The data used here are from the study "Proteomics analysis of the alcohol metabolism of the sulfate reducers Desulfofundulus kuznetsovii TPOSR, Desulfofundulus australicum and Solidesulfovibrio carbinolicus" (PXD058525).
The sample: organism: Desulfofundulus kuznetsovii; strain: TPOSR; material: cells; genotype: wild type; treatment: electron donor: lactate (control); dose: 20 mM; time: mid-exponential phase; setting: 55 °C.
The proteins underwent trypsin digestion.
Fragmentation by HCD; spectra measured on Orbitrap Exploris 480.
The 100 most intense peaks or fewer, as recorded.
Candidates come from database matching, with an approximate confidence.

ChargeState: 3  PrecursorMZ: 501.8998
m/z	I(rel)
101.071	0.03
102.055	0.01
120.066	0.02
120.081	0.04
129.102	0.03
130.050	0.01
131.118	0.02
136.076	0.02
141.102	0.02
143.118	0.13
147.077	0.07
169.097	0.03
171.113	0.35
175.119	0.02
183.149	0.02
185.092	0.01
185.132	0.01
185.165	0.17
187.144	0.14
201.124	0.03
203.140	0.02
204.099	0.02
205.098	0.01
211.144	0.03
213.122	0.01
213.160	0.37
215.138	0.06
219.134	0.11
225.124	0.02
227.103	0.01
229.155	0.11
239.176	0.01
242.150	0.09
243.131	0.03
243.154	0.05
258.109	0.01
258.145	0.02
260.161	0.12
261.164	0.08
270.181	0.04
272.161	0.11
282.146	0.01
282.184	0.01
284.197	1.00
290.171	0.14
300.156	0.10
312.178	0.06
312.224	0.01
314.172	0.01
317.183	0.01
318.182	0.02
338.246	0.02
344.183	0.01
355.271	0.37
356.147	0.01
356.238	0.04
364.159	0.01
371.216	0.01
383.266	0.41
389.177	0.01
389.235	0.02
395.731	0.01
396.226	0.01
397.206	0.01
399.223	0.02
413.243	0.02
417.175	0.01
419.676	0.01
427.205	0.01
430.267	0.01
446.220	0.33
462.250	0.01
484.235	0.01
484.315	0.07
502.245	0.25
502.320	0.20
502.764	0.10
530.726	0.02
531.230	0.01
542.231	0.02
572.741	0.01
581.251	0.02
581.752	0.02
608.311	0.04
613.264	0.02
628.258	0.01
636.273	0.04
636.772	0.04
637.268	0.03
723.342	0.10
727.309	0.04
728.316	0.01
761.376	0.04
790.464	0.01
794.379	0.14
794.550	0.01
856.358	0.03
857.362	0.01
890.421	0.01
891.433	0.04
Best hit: TLQTGFENADDHR
How sure: fairly confident
Mods: none
Molecular formula: C62H94N20O24
Matched intensity: 12%
Precursor neutral mass: 1502.678 Da
Specificity: one end was not made by the enzyme
Order not shown by the fragments: T1-L2, G5-F6
Annotated peaks:
imm. Q	101.071
imm. E	102.055
imm. F	120.081
y1	175.119
a2	187.144
y3-H2O 2+	205.098
b2	215.138
y2	312.178
y6 2+	364.159
y7-H2O 2+	419.676
y3	427.205
b5-NH3	484.235
y9 2+	530.726
y9 2+ iso1	531.230
y4	542.231
y10-NH3 2+	572.741
y10 2+	581.251
y10 2+ iso1	581.752
y5	613.264
y11-H2O 2+	636.273
y11-NH3 2+	636.772
y11-NH3 2+ iso1	637.268
y6	727.309
y6 iso1	728.316
y7	856.358
y7 iso1	857.362
b8	891.433